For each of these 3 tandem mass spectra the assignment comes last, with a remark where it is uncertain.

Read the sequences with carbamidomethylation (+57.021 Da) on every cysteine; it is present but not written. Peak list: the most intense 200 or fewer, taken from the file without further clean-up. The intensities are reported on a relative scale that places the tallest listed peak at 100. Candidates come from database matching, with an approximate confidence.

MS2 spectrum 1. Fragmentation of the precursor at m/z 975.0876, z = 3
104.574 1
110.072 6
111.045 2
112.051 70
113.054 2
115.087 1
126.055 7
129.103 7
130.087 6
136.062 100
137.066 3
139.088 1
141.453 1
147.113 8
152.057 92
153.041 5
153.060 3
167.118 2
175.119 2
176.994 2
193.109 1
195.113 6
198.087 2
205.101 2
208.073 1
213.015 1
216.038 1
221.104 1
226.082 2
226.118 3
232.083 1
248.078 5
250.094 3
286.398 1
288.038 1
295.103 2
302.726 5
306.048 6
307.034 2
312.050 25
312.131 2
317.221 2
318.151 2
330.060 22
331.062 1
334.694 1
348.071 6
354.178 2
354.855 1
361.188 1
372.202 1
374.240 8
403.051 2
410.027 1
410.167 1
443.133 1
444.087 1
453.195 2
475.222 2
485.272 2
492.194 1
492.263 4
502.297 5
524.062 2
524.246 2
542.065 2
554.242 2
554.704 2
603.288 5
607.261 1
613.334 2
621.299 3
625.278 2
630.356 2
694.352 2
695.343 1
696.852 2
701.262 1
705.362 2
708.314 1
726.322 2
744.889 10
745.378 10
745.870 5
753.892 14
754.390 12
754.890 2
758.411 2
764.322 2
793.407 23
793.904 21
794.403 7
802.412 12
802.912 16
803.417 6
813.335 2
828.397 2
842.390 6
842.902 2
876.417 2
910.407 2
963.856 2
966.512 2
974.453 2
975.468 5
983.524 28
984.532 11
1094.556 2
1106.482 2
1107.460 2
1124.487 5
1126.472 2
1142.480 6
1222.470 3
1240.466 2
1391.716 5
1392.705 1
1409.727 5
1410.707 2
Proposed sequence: T(ph)MTHTATSNTNPPPS(ph)NQPQQQQGGIK, probability 20%; alternatively TMTHT(ph)ATSNTNPPPS(ph)NQPQQQQGGIK, probability 15%; alternatively TMTHTATS(ph)NTNPPPS(ph)NQPQQQQGGIK, probability 10%; alternatively TMT(ph)HTATSNTNPPPS(ph)NQPQQQQGGIK, probability 10%
Same sequence; the site is what is uncertain.
Ions assigned for the leading candidate: {"147.11": "y1", "317.22": "y3", "374.24": "y4", "502.30": "y5", "630.36": "y6", "758.41": "y7", "983.52": "y9", "492.26": "y9^2", "842.39": "y15^2", "1240.47": "b11", "129.10": "y1-H2O", "130.09": "y1-NH3", "485.27": "y5-NH3", "966.51": "y9-NH3", "1094.56": "y10-NH3", "1391.72": "y13-H3PO4", "744.89": "y14-H3PO4^2", "793.41": "y15-H3PO4^2", "453.20": "b4-H3PO4", "554.24": "b5-H3PO4", "625.28": "b6-H3PO4", "726.32": "b7-H3PO4", "554.70": "b10-H2O^2", "1142.48": "b11-H3PO4", "1222.47": "b11-H2O", "354.18": "internal QPQ", "701.26": "internal PPPS(ph)NQ", "110.07": "immonium H", "745.38": "y14-H3PO4^2 13C", "745.87": "y14-H3PO4^2 13C2", "793.90": "y15-H3PO4^2 13C", "794.40": "y15-H3PO4^2 13C2", "842.90": "y15^2 13C", "984.53": "y9 13C", "1392.71": "y13-H3PO4 13C"}

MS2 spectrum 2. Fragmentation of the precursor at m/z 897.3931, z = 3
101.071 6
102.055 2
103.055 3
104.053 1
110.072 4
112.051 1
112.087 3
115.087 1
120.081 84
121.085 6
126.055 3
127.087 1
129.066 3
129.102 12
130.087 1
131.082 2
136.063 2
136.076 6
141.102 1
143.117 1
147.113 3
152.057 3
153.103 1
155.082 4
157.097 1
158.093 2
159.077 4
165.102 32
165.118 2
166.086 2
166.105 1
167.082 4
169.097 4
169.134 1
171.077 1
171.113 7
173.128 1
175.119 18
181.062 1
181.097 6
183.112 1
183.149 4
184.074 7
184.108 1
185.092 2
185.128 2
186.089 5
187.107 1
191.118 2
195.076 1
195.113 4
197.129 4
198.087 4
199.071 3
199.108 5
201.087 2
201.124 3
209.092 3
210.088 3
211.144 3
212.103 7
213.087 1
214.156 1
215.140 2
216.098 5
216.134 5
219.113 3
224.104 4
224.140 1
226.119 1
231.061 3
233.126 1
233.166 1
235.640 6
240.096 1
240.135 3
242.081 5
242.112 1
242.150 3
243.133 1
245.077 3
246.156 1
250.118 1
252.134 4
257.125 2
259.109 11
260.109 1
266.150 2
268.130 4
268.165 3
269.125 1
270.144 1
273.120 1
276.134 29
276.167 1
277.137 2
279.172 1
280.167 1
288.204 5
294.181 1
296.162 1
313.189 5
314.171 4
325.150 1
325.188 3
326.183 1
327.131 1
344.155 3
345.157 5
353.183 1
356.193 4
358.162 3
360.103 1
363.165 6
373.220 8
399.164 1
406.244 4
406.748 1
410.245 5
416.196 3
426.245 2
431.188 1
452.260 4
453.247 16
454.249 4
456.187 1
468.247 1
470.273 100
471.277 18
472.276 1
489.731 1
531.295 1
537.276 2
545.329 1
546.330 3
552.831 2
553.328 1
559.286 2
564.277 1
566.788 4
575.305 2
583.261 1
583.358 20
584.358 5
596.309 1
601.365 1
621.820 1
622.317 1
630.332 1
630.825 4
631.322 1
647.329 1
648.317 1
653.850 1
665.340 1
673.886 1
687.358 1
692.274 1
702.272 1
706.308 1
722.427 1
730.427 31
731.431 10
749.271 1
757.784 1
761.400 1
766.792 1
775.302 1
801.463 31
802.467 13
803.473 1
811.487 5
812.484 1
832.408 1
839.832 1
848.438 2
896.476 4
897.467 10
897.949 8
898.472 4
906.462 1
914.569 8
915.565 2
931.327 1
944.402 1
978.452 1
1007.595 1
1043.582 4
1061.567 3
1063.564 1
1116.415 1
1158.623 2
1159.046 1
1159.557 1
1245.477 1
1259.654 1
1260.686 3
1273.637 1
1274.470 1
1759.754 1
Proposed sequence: FQSAGQS(ph)KASDDDDDELAFLPPTR, probability 60%; alternatively FQSAGQSKAS(ph)DDDDDELAFLPPTR, probability 15%; alternatively FQS(ph)AGQSKASDDDDDELAFLPPTR, probability 10%
Same sequence; the site is what is uncertain.
Ions assigned for the leading candidate: {"175.12": "y1", "276.17": "y2", "373.22": "y3", "470.27": "y4", "235.64": "y4^2", "583.36": "y5", "730.43": "y6", "801.46": "y7", "1043.58": "y9", "1158.62": "y10", "1273.64": "y11", "276.13": "b2", "363.17": "b3", "158.09": "y1-NH3", "356.19": "y3-NH3", "452.26": "y4-H2O", "453.25": "y4-NH3", "1759.75": "y16-NH3", "259.11": "b2-NH3", "345.16": "b3-H2O", "416.20": "b4-H2O", "757.78": "b14-H2O^2", "775.30": "b15-H3PO4^2", "839.83": "b16-H3PO4^2", "129.07": "internal AG", "131.08": "internal SA-CO", "159.08": "internal SA", "171.11": "internal PT-CO", "181.10": "internal PT-H2O", "183.15": "internal LP-CO", "185.13": "internal LA", "186.09": "internal GQ", "191.12": "internal AF-CO", "195.11": "internal PP", "198.09": "internal QS-H2O", "199.11": "internal PT", "211.14": "internal LP", "215.14": "internal EL-CO", "216.10": "internal QS", "219.11": "internal AF", "231.06": "internal DD", "243.13": "internal EL", "245.08": "internal DE", "257.13": "internal AGQ", "296.16": "internal PPT", "314.17": "internal ELA", "344.16": "internal QSAG", "358.16": "internal DEL", "360.10": "internal DDE", "101.07": "immonium Q", "102.06": "immonium E", "112.09": "immonium R-NH3", "120.08": "immonium F", "121.09": "immonium F 13C", "260.11": "b2-NH3 13C", "277.14": "b2 13C", "454.25": "y4-NH3 13C", "471.28": "y4 13C", "472.28": "y4 13C2", "584.36": "y5 13C", "731.43": "y6 13C", "802.47": "y7 13C", "803.47": "y7 13C2"}

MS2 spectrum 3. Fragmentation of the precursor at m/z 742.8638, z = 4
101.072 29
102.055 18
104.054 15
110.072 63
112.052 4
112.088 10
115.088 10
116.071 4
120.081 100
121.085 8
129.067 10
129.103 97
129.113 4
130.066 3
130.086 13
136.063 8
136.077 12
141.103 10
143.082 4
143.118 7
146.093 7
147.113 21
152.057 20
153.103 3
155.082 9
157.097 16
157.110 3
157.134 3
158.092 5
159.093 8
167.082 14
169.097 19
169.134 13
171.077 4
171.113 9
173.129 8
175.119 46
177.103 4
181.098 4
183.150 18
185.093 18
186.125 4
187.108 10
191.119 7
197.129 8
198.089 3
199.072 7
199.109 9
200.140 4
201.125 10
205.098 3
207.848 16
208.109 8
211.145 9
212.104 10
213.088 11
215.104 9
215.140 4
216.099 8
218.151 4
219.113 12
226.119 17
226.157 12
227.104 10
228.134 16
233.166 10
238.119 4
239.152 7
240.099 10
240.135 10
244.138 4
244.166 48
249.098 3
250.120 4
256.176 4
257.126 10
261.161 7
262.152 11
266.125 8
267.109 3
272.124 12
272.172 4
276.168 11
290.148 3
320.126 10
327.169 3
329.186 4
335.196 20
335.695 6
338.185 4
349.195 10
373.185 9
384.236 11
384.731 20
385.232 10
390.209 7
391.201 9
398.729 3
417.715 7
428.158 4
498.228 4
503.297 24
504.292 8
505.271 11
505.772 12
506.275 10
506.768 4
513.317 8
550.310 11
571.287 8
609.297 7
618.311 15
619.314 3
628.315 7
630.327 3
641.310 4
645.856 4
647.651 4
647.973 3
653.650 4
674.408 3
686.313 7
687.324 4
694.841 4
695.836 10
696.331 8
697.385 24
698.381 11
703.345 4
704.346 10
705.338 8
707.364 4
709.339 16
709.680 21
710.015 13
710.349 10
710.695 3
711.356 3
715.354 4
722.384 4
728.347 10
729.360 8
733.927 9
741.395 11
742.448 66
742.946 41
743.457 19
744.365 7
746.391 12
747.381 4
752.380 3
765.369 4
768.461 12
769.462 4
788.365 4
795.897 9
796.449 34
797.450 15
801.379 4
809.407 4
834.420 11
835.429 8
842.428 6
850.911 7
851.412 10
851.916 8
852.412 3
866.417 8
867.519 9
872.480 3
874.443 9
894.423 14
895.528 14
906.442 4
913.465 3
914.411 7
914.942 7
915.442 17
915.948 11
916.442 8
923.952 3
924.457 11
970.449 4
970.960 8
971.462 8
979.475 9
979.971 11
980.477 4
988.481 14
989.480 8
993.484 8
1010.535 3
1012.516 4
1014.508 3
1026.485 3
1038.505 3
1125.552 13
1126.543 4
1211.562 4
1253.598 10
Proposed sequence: VRQPS(ph)FVVQQQSLHQHNQQDLQSR selected as M+1, probability 98%
Ions assigned: {"175.12": "y1", "262.15": "y2", "390.21": "y3", "503.30": "y4", "618.31": "y5", "746.39": "y6", "874.44": "y7", "988.48": "y8", "1125.55": "y9", "1253.60": "y10", "695.84": "y11^2", "752.38": "y12^2", "795.90": "y13^2", "923.95": "y15^2", "256.18": "b2", "384.24": "b3", "894.42": "b7", "993.48": "b8", "157.11": "y1-H2O", "158.09": "y1-NH3", "244.14": "y2-H2O", "373.19": "y3-NH3", "729.36": "y6-NH3", "850.91": "y14-H2O^2", "851.41": "y14-NH3^2", "914.94": "y15-H2O^2", "915.44": "y15-NH3^2", "979.48": "y16-NH3^2", "239.15": "b2-NH3", "120.08": "b2-NH3^2", "550.31": "b5-H3PO4", "697.39": "b6-H3PO4", "349.20": "b6-H3PO4^2", "796.45": "b7-H3PO4", "398.73": "b7-H3PO4^2", "895.53": "b8-H3PO4", "1038.51": "b17-H2O^2", "329.19": "internal QSL", "338.19": "internal SLH", "101.07": "immonium Q", "110.07": "immonium H", "112.09": "immonium R-NH3", "129.11": "immonium R", "504.29": "y4 13C", "619.31": "y5 13C", "696.33": "y11^2 13C", "698.38": "b6-H3PO4 13C", "747.38": "y6 13C", "797.45": "b7-H3PO4 13C", "851.92": "y14-NH3^2 13C", "852.41": "y14-NH3^2 13C2", "915.95": "y15-NH3^2 13C", "916.44": "y15-NH3^2 13C2", "924.46": "y15^2 13C", "979.97": "y16-NH3^2 13C", "980.48": "y16-NH3^2 13C2", "989.48": "y8 13C", "1126.54": "y9 13C"}

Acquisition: The biological source of the sample is Neurospora crassa. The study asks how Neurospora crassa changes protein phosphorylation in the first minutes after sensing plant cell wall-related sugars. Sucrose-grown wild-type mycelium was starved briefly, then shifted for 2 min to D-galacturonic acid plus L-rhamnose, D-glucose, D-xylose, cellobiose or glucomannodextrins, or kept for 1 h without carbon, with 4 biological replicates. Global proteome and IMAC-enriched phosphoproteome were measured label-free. Mass spectrometer: Q Exactive.